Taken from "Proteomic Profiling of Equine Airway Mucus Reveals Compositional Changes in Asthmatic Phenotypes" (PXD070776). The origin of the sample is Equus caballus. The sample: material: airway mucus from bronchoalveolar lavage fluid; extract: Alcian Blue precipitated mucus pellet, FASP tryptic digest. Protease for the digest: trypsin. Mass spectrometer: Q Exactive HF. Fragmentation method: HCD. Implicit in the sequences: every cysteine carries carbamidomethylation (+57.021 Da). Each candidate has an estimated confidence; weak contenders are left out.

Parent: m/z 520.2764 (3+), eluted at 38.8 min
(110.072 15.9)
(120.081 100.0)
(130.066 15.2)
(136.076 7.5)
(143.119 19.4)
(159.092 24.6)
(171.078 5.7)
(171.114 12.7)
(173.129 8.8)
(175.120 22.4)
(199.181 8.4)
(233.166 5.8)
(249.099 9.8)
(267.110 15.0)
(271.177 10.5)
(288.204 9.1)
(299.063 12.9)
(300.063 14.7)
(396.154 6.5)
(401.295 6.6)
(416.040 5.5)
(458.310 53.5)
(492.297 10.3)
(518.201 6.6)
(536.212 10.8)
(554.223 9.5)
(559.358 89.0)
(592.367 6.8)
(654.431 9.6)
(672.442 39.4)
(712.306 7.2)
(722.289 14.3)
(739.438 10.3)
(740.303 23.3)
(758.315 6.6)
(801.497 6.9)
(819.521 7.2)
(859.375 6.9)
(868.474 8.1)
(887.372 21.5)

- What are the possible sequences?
  #1 EHEGTWFLTGILR: 99%

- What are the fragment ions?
  immonium H at 110.07, immonium F at 120.08, internal GI-CO at 143.12, immonium W at 159.09, internal GI at 171.11, y1 at 175.12, b2-H2O at 249.10, b2 at 267.11, y2-NH3 at 271.18, y2 at 288.20, b3 at 396.15, y4 at 458.31, b5-H2O at 536.21, b5 at 554.22, y5 at 559.36, y6-H2O at 654.43, y6 at 672.44, a6 at 712.31, b6-H2O at 722.29, b6 at 740.30, y7-H2O at 801.50, a7 at 859.38, b7 at 887.37

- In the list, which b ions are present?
  b2, b3, b5, b6 and b7.